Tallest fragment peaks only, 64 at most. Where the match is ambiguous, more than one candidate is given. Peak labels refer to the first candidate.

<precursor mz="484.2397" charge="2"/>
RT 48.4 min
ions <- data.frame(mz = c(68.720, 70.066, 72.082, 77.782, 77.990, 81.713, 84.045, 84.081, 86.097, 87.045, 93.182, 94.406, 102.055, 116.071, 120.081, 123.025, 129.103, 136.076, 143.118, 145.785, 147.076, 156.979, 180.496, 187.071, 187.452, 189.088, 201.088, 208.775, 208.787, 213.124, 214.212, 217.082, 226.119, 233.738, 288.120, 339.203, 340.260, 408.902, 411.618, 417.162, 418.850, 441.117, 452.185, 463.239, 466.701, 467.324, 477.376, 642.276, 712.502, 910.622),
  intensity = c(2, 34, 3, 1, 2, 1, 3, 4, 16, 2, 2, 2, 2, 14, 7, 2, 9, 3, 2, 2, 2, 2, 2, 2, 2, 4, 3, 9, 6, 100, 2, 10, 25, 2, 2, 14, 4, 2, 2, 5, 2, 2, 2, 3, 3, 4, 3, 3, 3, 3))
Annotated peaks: {"116.07": "y(1)", "213.12": "y(2)", "217.08": "b(2)", "288.12": "b(3)", "417.16": "b(4)", "642.28": "b(6)", "189.09": "a(2)", "201.09": "int. EA", "226.12": "int. PQ", "339.20": "int. PQL", "70.07": "imm(P)", "84.05": "imm(E-H2O)", "86.10": "imm(L/I)", "102.06": "imm(E)"}
Top candidate: SEAEPQLPP
ID confidence: high, 99%
Modified residues: none | Monoisotopic mass: 966.4658 Da | Share of listed intensity explained: 70% | Protein: Tensin-1 (TNS1, Q9HBL0) | Protein positions: 748-756 | Organism: Homo sapiens | Measured neutral mass: 966.465 Da | Residues whose order the peaks leave open: S1-E2, P5-Q6

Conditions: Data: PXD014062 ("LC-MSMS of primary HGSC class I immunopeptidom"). Sample origin: Homo sapiens. Sample conditions: material: ovarian tumor tissue; clinical group: high-grade serous ovarian carcinoma; extract: MHC class I immunoprecipitated peptides (W6/32). Peptides analyzed as is, no protease digest. Recorded on Q Exactive HF.